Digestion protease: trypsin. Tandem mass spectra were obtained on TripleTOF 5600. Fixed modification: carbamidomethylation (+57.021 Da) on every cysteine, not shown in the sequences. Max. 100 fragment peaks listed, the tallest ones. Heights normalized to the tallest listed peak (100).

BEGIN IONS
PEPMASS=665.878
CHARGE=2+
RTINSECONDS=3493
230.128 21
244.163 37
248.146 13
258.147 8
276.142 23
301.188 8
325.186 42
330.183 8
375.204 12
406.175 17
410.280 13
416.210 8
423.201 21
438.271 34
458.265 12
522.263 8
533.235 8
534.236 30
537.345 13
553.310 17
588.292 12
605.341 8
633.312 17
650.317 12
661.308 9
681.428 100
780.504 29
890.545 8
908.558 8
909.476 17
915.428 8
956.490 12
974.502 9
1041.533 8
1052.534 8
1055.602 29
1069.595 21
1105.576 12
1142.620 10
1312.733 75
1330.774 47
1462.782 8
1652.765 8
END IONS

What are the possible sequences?
QFFQVPLNIPK
Chance of being right: 99%
Other contenders: none found

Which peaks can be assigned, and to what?
- y2, 244.16
- internal-QVP, 325.19
- internal-FQV, 375.20
- b3-NH3, 406.18
- b3, 423.20
- internal-QVPL, 438.27
- b4-NH3, 534.24
- b5-NH3, 633.31
- y6, 681.43
- y7, 780.50
- y8, 908.56
- b8-H2O, 956.49
- b8, 974.50
- b9-H2O, 1069.60

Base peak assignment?
The identity of the m/z 681.428 peak is y6: the last 6 residues (PLNIPK), charge 1+.

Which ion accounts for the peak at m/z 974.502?
m/z: 974.502 | Ion: b8 | Description: the first 8 residues (QFFQVPLN), charge 1+

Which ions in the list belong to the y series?
y2, y6, y7 and y8.

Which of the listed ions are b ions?
b3 and b8.